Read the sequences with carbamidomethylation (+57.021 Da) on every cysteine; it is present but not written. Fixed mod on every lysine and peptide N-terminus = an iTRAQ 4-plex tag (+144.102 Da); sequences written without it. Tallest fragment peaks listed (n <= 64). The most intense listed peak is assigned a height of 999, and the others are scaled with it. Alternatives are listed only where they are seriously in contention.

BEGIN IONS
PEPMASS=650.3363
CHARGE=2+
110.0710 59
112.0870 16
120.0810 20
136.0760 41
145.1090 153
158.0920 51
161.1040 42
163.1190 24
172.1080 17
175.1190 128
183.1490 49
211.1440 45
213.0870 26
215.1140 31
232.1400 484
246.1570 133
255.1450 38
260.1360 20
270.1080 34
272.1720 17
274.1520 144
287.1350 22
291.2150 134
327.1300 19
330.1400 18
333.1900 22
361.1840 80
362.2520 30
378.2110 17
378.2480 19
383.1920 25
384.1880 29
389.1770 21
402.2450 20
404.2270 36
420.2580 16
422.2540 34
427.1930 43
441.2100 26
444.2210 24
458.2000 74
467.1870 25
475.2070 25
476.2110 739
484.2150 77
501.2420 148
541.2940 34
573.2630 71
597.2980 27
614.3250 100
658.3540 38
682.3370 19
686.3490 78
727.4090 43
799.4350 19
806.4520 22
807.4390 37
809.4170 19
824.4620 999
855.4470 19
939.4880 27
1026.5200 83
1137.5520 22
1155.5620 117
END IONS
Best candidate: ESDPILGPDGR
Probability correct: 0.99
Mods: only the fixed ones | Calculated monoisotopic mass: 1298.6588 Da | Precursor error: -0.6 ppm | Intensity explained: 81% | Cleavages seen: 9 of 10 | Residues the ladder does not order: P8-D9
Marked peaks:
ion	m/z
immonium R-NH3	112.0870
tag ion	145.1090
y1-NH3	158.0920
y1	175.1190
internal-PI-CO	183.1490
internal-PI	211.1440
internal-DP	213.0870
y2-NH3	215.1140
y2	232.1400
a1	246.1570
internal-GPD	270.1080
b1	274.1520
internal-GPDG	327.1300
y3-NH3	330.1400
a2	333.1900
b2	361.1840
internal-LGPD	383.1920
y4-NH3	427.1930
y4	444.2210
b3-H2O	458.2000
b3	476.2110
y5-NH3	484.2150
y5	501.2420
b4	573.2630
y6-NH3	597.2980
y6	614.3250
a5	658.3540
b5	686.3490
y7	727.4090
b6	799.4350
y8-H2O	806.4520
y8-NH3	807.4390
y8	824.4620
y9	939.4880
y10	1026.5200

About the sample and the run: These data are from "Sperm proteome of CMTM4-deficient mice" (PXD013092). Sample source (organism): Mus musculus. Conditions of this sample: material: sperm; itraq mix: Cmtm4 knockout and wild type. The proteins underwent trypsin digestion. Spectrometer: Q Exactive.